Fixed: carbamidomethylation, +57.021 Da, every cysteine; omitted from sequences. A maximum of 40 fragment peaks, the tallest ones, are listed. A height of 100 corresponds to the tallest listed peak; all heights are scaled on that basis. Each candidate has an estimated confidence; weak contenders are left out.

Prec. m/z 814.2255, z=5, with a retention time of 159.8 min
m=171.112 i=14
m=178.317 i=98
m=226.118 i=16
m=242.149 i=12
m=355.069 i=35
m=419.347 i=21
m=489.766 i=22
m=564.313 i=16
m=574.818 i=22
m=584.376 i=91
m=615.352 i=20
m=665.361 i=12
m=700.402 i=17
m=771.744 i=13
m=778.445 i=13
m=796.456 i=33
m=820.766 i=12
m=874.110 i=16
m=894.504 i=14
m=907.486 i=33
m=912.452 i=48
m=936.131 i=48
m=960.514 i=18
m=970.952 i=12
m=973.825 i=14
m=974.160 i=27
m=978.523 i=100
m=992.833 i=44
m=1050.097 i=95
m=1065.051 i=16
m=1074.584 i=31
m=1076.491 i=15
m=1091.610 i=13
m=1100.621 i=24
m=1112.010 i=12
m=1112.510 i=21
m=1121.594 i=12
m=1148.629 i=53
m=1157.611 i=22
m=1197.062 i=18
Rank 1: ELAHITLEAIGLADCFALEDVLGRDDAPHKPDPGGLLK
Confidence: tentative, 45%
Runners-up: ELAHITLEAIGLADCFAIEDVLGRDDAPHKPDPGGLLK [tentative, 45%]
I/L variants: identical fragment masses.
Identified fragments, taking the likeliest candidate:
m=171.112 i=14 IG internal
m=178.317 i=98 ?
m=226.118 i=16 b4++
m=242.149 i=12 AIG internal
m=355.069 i=35 ?
m=419.347 i=21 ?
m=489.766 i=22 b9++
m=564.313 i=16 b5
m=574.818 i=22 b11++
m=584.376 i=91 y6
m=615.352 i=20 y12++
m=665.361 i=12 b6
m=700.402 i=17 ?
m=771.744 i=13 y22+++
m=778.445 i=13 b7
m=796.456 i=33 y8
m=820.766 i=12 y23+++
m=874.110 i=16 y24+++
m=894.504 i=14 ?
m=907.486 i=33 b8
m=912.452 i=48 y25+++
m=936.131 i=48 y26+++
m=960.514 i=18 b9-H2O
m=970.952 i=12 ?
m=973.825 i=14 y27+++
m=974.160 i=27 y27+++ M+1
m=978.523 i=100 b9
m=992.833 i=44 y28+++
m=1050.097 i=95 ?
m=1065.051 i=16 y20++
m=1074.584 i=31 ?
m=1076.491 i=15 ?
m=1091.610 i=13 b10
m=1100.621 i=24 ?
m=1112.010 i=12 ?
m=1112.510 i=21 ?
m=1121.594 i=12 y21++
m=1148.629 i=53 b11
m=1157.611 i=22 ?
m=1197.062 i=18 ?

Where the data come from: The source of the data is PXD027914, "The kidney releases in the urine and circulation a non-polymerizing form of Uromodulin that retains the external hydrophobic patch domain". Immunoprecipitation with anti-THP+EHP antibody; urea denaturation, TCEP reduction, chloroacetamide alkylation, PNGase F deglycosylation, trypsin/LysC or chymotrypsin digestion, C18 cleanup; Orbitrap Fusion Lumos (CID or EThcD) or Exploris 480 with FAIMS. The sample: organism: Homo sapiens; method: Orbitrap Fusion Lumos, trypsin digest, EThcD. Protein digestion was performed with trypsin. Ions fragmented via HCD.